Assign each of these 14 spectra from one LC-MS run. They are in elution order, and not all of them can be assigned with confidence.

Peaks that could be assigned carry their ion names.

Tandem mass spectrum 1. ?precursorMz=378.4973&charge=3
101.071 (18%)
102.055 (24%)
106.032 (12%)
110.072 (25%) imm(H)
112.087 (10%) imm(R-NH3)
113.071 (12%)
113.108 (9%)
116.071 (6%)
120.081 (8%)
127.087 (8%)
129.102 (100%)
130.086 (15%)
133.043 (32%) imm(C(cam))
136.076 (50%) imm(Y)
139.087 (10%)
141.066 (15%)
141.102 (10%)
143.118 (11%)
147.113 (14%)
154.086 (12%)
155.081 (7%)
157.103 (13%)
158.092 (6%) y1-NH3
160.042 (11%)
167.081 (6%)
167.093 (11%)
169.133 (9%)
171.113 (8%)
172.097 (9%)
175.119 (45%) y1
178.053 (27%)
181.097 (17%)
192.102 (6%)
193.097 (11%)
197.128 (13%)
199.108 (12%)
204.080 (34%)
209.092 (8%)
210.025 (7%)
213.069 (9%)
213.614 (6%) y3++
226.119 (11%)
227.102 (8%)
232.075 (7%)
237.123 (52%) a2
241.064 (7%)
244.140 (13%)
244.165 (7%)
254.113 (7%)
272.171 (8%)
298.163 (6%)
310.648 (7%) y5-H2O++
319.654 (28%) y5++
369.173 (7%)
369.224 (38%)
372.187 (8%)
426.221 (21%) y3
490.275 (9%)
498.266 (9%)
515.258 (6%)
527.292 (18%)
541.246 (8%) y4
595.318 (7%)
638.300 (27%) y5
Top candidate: TYC[Carbamidomethyl]APDGH[Carbamidomethyl]R
Conf.: 60%
Other candidates: none of these (40%)

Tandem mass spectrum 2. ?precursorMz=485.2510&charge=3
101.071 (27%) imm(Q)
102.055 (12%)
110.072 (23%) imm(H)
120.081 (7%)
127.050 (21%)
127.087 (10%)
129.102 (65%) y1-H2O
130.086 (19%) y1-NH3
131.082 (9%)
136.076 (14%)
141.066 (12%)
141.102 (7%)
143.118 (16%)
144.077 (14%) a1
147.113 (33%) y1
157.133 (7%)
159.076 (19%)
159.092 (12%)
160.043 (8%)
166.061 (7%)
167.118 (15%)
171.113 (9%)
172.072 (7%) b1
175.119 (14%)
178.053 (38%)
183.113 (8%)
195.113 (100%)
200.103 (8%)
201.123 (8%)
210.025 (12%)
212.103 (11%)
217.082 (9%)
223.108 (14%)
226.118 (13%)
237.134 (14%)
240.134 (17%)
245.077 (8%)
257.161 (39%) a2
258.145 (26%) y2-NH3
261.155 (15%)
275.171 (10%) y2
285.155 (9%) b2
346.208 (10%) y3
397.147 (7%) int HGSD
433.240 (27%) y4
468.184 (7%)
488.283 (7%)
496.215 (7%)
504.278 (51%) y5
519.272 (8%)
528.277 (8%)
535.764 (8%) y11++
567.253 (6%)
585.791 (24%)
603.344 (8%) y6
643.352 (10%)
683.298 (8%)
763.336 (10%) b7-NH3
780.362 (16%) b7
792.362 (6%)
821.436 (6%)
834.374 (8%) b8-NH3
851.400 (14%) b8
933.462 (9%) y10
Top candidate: [Carbamidomethyl]-NIVHGSDAVASAQK
Conf.: 85%
Other candidates: none of these (15%)
Modified residues: carbamidomethylation on the N-terminus | Theoretical neutral mass: 1452.7321 Da | Bonds covered: 11 of 13

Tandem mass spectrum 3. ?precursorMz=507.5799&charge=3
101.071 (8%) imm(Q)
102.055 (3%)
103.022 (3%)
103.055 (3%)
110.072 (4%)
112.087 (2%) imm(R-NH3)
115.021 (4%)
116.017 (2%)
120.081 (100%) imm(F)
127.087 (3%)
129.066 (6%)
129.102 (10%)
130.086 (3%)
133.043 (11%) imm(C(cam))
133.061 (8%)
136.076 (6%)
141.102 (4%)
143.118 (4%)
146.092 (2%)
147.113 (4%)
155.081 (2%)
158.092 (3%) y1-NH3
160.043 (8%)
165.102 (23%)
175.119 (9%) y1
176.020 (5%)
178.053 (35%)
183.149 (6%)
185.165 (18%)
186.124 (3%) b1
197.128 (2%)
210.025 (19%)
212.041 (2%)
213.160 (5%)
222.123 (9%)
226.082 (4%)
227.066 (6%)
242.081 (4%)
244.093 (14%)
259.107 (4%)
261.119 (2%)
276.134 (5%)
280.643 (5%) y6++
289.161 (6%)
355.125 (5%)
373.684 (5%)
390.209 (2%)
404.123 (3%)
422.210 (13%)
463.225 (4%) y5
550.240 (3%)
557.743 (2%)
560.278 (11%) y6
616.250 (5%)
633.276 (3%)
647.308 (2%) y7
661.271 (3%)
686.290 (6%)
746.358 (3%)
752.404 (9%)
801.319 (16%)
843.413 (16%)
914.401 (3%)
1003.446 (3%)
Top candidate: [Carbamidomethyl]-KC[Carbamidomethyl]PVGQFSPGSGSR
Conf.: 20%
Other candidates: K[Carbamidomethyl]C[Carbamidomethyl]PVGQFSPGSGSR (5%); none of these (75%)

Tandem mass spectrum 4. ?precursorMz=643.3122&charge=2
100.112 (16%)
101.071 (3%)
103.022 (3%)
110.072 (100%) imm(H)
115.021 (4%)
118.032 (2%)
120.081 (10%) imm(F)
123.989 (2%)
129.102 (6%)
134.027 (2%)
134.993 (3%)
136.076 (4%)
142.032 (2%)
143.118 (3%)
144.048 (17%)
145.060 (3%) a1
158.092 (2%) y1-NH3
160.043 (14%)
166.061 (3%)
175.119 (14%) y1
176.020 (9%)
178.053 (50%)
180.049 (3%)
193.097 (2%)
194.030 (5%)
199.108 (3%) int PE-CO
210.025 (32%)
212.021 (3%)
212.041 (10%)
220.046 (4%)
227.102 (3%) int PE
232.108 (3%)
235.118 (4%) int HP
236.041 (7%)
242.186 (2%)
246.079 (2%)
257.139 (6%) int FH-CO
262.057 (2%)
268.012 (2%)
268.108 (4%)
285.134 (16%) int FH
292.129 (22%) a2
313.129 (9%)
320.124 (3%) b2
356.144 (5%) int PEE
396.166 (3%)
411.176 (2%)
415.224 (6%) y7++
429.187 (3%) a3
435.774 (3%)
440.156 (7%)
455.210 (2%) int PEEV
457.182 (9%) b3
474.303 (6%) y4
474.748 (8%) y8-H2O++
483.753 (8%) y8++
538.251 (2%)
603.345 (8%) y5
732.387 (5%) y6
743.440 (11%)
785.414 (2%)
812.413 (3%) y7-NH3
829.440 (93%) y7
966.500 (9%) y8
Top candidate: [Carbamidomethyl]-DFHPEEVTVR
Conf.: 50%
Other candidates: D[Carbamidomethyl]FHPEEVTVR (15%); none of these (35%)

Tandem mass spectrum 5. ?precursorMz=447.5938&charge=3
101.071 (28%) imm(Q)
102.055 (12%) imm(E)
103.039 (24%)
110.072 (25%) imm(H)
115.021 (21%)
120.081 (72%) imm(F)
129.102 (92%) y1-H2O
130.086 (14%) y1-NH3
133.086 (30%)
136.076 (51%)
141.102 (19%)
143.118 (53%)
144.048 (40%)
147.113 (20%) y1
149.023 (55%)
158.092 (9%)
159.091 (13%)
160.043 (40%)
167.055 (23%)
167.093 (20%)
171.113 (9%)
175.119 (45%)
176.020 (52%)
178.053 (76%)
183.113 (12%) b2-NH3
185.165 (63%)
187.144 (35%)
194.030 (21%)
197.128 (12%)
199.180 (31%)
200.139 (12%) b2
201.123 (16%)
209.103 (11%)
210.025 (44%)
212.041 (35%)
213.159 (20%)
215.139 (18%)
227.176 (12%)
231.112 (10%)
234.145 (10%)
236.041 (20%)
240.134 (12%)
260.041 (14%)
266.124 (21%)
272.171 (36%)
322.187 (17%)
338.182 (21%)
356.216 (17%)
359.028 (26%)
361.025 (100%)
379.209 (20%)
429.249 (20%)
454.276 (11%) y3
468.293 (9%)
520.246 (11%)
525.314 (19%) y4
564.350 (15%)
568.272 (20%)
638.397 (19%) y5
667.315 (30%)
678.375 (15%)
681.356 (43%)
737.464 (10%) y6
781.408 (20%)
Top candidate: AKEFQVLAH[Carbamidomethyl]IK
Conf.: 40%
Other candidates: none of these (60%)

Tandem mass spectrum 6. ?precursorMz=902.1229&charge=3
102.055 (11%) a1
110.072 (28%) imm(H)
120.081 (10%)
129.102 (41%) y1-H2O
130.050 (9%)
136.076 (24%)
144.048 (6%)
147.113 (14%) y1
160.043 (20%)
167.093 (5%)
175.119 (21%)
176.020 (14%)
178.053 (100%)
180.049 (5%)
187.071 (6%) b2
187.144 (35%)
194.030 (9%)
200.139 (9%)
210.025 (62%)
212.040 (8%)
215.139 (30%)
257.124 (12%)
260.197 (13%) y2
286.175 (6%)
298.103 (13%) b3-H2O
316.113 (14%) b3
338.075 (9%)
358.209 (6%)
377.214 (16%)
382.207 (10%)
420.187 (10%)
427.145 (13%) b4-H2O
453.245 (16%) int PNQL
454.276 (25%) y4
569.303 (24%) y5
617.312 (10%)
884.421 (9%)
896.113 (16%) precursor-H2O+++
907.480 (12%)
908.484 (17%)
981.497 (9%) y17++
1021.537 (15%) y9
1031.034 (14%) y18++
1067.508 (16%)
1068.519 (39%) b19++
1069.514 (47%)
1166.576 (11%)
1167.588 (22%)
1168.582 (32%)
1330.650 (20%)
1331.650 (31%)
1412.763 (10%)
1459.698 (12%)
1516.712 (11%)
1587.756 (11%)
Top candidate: EGEEAKVEVDLVNRDPNQLN[Deamidated]GHLK
Conf.: 90%
Modified residues: deamidation on N20 | Theoretical neutral mass: 2703.3464 Da | Bonds covered: 9 of 23

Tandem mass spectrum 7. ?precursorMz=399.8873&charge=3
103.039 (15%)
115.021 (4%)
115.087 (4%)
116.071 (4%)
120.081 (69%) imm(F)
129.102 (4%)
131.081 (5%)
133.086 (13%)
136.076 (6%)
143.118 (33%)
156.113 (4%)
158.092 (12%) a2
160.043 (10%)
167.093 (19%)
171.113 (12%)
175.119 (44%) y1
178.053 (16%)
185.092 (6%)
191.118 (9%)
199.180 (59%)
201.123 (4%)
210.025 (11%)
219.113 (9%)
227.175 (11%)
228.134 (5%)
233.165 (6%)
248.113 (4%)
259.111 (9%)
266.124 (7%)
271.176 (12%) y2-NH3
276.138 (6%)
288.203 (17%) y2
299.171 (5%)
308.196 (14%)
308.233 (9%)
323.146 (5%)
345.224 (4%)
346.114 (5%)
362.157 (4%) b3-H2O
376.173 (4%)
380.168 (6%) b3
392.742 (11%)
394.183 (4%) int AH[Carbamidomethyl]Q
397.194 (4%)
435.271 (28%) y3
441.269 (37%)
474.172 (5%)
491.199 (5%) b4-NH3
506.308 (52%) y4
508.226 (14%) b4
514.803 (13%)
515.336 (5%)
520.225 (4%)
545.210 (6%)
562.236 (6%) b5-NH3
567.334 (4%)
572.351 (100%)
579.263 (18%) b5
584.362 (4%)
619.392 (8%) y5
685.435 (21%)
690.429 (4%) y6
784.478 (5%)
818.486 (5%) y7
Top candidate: NAH[Carbamidomethyl]QALAFLR
Conf.: 45%
Other candidates: [Carbamidomethyl]-NAHQALAFLR (30%); none of these (25%)

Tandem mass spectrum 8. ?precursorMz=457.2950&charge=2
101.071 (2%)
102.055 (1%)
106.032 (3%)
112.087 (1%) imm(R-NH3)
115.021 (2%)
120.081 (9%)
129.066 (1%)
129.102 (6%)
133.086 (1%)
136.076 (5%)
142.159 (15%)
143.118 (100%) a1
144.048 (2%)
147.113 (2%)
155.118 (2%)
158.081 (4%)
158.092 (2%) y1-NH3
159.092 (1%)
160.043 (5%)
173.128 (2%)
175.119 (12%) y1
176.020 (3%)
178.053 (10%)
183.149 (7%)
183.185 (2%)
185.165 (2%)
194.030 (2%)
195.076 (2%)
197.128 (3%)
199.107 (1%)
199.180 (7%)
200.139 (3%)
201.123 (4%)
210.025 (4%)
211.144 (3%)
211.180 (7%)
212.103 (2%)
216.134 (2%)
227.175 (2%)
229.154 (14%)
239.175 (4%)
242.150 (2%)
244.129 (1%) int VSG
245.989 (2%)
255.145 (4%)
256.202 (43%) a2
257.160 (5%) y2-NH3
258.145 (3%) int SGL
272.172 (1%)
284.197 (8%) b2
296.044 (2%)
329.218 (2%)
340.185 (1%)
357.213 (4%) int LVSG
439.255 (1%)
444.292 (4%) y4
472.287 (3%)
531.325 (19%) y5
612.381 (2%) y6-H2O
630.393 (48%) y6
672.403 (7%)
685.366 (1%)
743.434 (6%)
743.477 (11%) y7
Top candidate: [Carbamidomethyl]-LLVSGLVR
Conf.: 90%
Modified residues: carbamidomethylation on the N-terminus | Theoretical neutral mass: 912.5757 Da | Bonds covered: 5 of 7

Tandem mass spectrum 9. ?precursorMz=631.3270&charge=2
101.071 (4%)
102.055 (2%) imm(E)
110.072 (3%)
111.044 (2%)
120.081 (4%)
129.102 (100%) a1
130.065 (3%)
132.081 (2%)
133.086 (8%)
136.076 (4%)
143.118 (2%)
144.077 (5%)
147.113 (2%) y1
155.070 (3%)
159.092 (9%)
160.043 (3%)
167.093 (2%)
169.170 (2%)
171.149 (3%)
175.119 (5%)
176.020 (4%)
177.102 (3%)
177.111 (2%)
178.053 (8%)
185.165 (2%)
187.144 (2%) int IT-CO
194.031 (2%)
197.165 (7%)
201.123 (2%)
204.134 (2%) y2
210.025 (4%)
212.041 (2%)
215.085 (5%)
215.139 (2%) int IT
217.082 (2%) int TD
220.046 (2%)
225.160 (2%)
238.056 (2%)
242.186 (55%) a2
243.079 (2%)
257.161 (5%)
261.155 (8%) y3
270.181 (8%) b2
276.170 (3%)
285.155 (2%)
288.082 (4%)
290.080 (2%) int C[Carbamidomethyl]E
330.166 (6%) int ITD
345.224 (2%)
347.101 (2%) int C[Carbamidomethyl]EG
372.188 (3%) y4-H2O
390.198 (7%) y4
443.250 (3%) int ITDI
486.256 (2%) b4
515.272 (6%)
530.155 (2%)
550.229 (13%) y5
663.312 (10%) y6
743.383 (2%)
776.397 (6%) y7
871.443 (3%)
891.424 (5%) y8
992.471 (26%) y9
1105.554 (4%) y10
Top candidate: [Carbamidomethyl]-VITDILC[Carbamidomethyl]EGGK
Conf.: 90%
Modified residues: carbamidomethylation on the N-terminus and carbamidomethylation on C7 | Theoretical neutral mass: 1260.6384 Da | Bonds covered: 10 of 10

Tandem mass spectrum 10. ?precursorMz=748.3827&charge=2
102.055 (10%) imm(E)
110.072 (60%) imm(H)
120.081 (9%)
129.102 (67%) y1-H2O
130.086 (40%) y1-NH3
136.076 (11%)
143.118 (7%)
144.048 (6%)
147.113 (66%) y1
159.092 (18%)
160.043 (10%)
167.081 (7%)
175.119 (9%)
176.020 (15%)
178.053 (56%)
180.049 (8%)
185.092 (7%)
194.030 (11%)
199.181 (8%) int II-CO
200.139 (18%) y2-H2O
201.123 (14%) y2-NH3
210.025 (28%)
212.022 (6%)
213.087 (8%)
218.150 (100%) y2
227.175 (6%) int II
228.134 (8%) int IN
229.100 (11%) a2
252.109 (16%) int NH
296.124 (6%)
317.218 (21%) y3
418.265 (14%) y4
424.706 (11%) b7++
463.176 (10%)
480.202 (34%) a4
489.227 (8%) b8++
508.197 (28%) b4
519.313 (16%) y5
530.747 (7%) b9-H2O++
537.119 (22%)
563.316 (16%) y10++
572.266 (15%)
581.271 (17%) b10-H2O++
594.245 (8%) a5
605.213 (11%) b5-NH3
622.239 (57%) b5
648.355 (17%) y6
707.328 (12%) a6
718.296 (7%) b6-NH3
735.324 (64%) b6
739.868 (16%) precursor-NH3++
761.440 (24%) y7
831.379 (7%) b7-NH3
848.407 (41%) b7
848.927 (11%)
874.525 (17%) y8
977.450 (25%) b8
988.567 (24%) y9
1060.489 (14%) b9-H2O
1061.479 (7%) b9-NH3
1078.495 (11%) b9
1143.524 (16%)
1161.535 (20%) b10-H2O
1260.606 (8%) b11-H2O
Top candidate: C[Pyro-carbamidomethyl]INHNIIETTVAK
Conf.: 70%
Other candidates: none of these (30%)

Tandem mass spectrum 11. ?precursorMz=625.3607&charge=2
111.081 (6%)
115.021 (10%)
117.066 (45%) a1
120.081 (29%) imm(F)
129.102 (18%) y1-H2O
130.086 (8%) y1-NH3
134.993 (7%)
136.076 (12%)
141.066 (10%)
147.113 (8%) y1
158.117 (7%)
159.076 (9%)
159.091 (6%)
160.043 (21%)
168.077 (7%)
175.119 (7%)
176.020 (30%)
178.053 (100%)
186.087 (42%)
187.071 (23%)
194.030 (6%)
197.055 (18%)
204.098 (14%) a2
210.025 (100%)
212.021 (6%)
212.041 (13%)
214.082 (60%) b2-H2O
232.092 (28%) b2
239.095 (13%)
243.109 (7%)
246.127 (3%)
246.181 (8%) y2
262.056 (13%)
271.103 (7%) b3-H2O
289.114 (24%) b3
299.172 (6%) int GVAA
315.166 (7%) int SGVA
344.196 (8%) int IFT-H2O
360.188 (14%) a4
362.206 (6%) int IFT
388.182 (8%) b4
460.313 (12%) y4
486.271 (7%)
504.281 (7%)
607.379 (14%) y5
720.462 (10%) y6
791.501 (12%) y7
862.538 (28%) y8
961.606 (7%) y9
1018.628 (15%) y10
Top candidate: [Carbamidomethyl]-SSGVAAIFTLVK
Conf.: 65%
Other candidates: none of these (35%)

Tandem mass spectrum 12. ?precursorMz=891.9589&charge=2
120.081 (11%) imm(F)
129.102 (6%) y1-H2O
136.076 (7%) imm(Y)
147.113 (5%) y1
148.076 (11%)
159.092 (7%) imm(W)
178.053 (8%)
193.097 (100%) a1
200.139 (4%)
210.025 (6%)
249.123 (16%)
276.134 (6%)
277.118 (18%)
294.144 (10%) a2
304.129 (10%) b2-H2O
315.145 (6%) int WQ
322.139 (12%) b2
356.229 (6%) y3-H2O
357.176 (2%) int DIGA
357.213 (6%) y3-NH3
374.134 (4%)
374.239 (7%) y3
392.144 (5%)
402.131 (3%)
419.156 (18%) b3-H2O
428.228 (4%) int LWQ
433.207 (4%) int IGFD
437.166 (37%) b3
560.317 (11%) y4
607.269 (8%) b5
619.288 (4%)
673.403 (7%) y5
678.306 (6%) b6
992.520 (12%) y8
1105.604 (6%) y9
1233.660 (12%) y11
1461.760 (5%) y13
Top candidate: [Carbamidomethyl]-YTDIGAIGFDLWQVK
Conf.: 70%
Other candidates: none of these (30%)

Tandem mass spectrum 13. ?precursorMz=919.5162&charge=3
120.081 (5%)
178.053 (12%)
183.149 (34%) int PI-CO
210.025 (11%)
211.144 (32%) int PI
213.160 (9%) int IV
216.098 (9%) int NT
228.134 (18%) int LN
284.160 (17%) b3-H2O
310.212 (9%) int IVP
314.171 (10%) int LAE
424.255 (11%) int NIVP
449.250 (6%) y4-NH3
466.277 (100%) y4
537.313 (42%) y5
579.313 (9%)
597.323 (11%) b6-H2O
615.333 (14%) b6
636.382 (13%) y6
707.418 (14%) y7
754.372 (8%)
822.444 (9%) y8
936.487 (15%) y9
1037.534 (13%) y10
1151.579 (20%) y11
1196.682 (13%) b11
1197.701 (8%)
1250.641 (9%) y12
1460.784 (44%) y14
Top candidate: STLAELLQLNIVPIVNTNDAVAPPPR selected as M+1
Conf.: 90%
Modified residues: none | Theoretical neutral mass: 2754.5280 Da | Bonds covered: 12 of 25

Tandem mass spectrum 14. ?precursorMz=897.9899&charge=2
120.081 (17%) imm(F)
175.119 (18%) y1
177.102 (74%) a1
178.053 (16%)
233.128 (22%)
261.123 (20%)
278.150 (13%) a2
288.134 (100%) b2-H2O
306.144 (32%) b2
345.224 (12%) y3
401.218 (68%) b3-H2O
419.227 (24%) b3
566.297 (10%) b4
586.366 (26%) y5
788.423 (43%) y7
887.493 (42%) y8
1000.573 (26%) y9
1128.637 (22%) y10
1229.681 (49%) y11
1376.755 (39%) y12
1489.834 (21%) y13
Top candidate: [Carbamidomethyl]-FTLFTQLVSDQLGLR
Conf.: 70%
Other candidates: none of these (30%)

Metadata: Material from Macrostomum lignano was analysed. Recorded for this sample: strain: DV1; material: adhesive footprints. Proteins were cut into peptides with trypsin. Acquisition: HCD on Q Exactive.